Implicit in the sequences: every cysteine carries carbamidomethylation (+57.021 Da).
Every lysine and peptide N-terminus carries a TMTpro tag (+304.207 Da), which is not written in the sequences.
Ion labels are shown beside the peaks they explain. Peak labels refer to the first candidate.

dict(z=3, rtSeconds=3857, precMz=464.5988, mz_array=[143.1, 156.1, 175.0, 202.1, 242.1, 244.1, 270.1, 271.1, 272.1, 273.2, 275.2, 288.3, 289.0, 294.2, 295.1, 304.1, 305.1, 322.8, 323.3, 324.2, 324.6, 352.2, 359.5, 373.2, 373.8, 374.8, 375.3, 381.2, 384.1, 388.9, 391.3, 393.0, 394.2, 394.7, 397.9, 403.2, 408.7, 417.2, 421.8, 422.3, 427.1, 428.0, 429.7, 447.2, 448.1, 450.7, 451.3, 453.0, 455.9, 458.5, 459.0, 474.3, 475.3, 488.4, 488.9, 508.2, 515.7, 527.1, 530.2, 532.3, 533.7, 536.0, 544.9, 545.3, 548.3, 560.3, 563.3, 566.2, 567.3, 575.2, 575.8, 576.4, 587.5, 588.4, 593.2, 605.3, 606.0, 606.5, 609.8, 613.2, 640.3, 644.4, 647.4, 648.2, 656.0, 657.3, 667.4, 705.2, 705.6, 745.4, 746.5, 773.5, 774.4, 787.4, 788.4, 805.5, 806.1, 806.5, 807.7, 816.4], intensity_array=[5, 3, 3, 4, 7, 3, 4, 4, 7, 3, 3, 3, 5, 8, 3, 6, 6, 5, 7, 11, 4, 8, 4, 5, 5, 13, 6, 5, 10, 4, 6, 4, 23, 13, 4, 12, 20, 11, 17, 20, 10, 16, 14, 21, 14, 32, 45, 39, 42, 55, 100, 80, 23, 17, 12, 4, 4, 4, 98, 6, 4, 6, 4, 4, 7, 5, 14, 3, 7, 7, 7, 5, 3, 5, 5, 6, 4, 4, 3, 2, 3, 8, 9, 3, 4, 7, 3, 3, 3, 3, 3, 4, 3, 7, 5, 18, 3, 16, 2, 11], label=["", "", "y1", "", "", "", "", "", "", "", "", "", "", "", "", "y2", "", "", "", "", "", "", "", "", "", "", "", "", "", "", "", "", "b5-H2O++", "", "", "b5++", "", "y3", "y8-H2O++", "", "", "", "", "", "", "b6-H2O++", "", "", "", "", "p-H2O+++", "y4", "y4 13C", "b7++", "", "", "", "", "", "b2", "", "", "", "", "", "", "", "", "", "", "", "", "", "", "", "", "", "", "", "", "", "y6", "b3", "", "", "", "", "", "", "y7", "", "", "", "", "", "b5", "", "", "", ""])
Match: NIDTGLGLER (confidence 0.99)
Mods: only the fixed ones
Elemental formula: C53[13C]7H103N15[15N]2O20
Backbone bonds with an ion: 8 of 9
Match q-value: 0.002
Protein: Alanine--tRNA ligase (alaS, A0A291Q3J4)
Location: 227-236
Taxon: Streptomyces formicae

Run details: The sample was sourced from Streptomyces formicae. Recorded for this sample: material: whole-cell biomass; medium: SFM agar; time: 5 days growth. The enzyme used for digestion was trypsin. MS2 spectra: CID, acquired on Orbitrap Eclipse. The fragment scans are low resolution (about ±0.5 m/z).